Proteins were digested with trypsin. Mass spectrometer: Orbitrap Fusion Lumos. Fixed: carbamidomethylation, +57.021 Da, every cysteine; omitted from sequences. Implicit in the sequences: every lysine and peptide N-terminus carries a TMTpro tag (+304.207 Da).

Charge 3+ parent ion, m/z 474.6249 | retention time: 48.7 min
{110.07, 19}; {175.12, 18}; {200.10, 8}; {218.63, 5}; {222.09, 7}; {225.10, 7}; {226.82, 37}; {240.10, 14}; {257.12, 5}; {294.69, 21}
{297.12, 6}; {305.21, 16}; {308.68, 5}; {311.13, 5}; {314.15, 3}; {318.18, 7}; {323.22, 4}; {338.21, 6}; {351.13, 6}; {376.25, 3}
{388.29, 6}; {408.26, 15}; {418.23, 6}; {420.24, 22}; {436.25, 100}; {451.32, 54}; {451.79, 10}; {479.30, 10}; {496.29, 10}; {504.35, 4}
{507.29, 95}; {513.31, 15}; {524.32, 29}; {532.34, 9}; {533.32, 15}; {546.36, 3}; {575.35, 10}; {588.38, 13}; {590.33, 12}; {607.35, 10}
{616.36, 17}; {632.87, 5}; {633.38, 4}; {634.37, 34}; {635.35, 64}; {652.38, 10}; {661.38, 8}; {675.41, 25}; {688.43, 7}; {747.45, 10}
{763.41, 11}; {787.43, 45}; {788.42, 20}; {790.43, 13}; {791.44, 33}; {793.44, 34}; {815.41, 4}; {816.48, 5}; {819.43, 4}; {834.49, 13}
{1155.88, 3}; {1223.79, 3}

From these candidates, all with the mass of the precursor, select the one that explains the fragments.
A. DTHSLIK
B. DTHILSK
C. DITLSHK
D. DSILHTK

Choose C, DITLSHK. Matching b and y ions: 2 for A, 2 for B, 10 for C and 2 for D.

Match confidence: 99%
Assigned peaks:
ion	m/z
y1 +K	451.32
y2 +H	588.38
y2^2	294.69
y3 +S	675.41
y3^2	338.21
b1 +D	420.24
b2 +I	533.32
b3 +T	634.37
b4 +L	747.45
b5 +S	834.49
b3-H2O	616.36
b5-H2O	816.48
imm H	110.07
cleaved tag	305.21